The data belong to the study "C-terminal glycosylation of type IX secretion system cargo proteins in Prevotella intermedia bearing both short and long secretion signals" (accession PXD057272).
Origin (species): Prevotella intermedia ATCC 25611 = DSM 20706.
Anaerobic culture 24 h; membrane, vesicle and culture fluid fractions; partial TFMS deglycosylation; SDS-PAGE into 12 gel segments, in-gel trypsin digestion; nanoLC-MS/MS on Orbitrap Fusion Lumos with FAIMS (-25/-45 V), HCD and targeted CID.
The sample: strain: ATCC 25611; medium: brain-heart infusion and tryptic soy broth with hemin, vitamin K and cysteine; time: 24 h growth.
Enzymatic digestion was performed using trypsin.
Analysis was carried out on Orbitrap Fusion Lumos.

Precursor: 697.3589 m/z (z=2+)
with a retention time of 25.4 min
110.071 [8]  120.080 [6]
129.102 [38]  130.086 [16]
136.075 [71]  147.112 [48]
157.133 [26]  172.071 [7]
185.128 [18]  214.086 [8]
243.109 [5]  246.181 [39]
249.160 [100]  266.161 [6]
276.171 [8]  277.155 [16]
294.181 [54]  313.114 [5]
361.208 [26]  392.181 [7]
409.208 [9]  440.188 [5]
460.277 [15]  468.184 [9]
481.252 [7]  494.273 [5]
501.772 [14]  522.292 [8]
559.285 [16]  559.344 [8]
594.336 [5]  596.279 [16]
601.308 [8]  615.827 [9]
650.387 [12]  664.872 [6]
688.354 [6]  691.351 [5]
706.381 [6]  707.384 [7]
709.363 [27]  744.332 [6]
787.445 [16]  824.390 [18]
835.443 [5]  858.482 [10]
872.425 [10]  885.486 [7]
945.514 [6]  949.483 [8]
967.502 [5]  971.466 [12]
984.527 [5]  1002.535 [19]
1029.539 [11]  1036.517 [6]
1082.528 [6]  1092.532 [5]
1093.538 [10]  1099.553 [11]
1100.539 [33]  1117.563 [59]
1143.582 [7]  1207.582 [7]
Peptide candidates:
#1 YIDGSAHKIDFK [99%]
Modifications: none | Molecular formula: C64H96N16O19 | Calculated monoisotopic mass: 1392.7038 Da | Intensity explained: 65% | Backbone bonds with an ion: 11 of 11 | Source protein: RagB/SusD family nutrient uptake outer membrane protein (CUB97_06185, A0A2M8M9H4) | Location: 367-378 | Measured neutral mass: 1392.703 Da | Residues the ladder does not order: none
Assignments: 147.112 = y1; 294.181 = y2; 409.208 = y3; 522.292 = y4; 650.387 = y5; 787.445 = y6; 858.482 = y7; 945.514 = y8; 1002.535 = y9; 501.772 = y9++; 1117.563 = y10; 559.285 = y10++; 615.827 = y11++; 277.155 = b2; 392.181 = b3; 744.332 = b7; 872.425 = b8; 1100.539 = b10; 129.102 = y1-H2O; 130.086 = y1-NH3; 276.171 = y2-H2O; 984.527 = y9-H2O; 1099.553 = y10-H2O; 967.502 = b9-H2O; 1082.528 = b10-H2O; 249.160 = a2; 688.354 = precursor-H2O++; 266.161 = HK internal; 494.273 = HKID internal; 110.071 = imm(H); 120.080 = imm(F); 136.075 = imm(Y)
Probable co-eluting peptide: LANGSNQM(ox)VVDVK, charge 2, m/z 695.85; its peaks: 185.128 = b2; 246.181 = y2; 361.208 = y3; 460.277 = y4; 559.344 = y5; 706.381 = y6; 1092.532 = y10